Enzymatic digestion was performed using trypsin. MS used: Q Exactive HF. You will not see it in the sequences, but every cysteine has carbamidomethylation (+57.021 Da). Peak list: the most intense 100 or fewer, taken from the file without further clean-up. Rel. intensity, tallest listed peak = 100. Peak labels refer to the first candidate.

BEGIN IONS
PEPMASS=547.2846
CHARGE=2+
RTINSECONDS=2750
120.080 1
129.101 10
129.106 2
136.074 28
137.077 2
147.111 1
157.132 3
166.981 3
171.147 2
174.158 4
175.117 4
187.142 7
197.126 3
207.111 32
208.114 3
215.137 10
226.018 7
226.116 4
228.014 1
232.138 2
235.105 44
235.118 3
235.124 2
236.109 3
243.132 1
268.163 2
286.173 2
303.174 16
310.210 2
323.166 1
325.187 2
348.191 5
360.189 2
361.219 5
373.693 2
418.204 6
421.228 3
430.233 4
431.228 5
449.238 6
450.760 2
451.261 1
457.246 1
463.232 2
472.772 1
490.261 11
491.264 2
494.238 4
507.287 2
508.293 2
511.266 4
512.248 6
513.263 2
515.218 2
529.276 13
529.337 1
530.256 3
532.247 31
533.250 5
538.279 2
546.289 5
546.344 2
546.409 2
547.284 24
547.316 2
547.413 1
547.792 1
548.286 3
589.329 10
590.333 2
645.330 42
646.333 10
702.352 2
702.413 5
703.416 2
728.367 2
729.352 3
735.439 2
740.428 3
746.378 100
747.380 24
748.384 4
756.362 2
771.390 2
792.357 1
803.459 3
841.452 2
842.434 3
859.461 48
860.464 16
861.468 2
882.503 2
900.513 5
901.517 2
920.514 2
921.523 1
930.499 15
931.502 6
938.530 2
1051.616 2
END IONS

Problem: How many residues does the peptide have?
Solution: 10 amino acid residues.

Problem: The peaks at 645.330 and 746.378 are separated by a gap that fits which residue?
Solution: A difference of 101.048 is observed; it matches threonine (T), residue mass 101.048.

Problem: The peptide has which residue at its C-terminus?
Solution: That is arginine (R).

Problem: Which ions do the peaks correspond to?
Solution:
746.378 y7
859.461 y8
235.105 b2
645.330 y6
207.111 a2
532.247 y5
136.074 Y immonium
747.380 y7 iso1
547.284 precursor²⁺
303.174 y3
860.464 y8 iso1
930.499 y9
215.137 int(IT)
646.333 y6 iso1
187.142 int(IT-CO)
418.204 y4
931.502 y9 iso1
449.238 b4
431.228 b4-H2O
348.191 b3
533.250 y5 iso1
430.233 y8²⁺
175.117 y1
748.384 y7 iso2
236.109 b2 iso1
729.352 y7-NH3
421.228 y8-H2O²⁺
208.114 a2 iso1
842.434 y8-NH3
197.126 int(IT-H2O)
515.218 y5-NH3
538.279 precursor-H2O²⁺
841.452 y8-H2O
373.693 y7²⁺
728.367 y7-H2O
232.138 y2
286.173 int(AIT)
268.163 int(AIT-H2O)
861.468 y8 iso2
137.077 Y immonium iso1
323.166 y6²⁺

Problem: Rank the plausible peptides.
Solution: YAITLNDAGR [0.99]
Further peaks fit a co-eluting peptide: KVPQVSTPTLVEVSR (3+), giving y3 361.219, y4 490.261, y5 589.329, y6 702.413, b7 740.428, y7 803.459, y8 900.513, b9 938.530, b10 1051.616